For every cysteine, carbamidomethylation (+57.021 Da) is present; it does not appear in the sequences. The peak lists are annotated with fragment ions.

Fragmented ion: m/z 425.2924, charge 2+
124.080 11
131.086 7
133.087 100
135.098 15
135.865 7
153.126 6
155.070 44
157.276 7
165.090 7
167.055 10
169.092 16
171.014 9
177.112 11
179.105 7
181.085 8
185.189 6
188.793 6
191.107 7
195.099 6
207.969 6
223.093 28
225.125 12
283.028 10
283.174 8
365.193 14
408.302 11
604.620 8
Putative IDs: no reliable match
Measured neutral mass: 848.570 Da

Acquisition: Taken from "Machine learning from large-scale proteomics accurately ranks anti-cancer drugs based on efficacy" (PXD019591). The sample is from Homo sapiens. The proteins underwent trypsin digestion. Instrument = Q Exactive Plus.